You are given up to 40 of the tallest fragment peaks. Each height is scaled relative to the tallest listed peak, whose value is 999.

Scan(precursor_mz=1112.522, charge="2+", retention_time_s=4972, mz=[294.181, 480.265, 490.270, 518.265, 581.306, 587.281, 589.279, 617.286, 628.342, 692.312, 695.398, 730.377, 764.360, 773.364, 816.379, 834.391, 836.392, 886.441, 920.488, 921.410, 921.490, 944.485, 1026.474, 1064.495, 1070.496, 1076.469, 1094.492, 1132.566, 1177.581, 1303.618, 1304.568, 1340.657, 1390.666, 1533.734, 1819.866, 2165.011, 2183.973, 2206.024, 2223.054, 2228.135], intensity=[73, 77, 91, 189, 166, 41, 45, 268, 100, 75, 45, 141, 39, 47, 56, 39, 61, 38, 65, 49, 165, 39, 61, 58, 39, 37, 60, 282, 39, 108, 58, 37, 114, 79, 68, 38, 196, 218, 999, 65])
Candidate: TATMLC[+71.0371]AASGNPDPEITWFK [high, 99%]
PTMs: propionamide on C6
Elemental formula: C98H150N24O31S2
Share of listed intensity explained: 35%
Bonds covered: 11 of 19
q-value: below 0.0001
Order not shown by the fragments: T1-A2, T3-M4, G10-N11, P12-D13, P14-I16, F19-K20
Marked peaks: 294.181: y2, 480.265: y3, 581.306: y4, 920.488: y7, 1132.566: y9, 1303.618: y11, 1390.666: y12, 1819.866: y16, 1026.474: y18 2+, 518.265: b5, 692.312: b6, 834.391: b8, 921.410: b9, 1304.568: b13, 816.379: b8-H2O, 490.270: a5

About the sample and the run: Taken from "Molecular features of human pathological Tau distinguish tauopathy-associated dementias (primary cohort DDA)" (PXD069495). organism=Homo sapiens. Sample details: material: cerebral cortex; clinical group: Alzheimer disease; extract: sarkosyl-insoluble fraction. Peptides were generated by digestion with trypsin. Mass spectrometer: timsTOF Pro.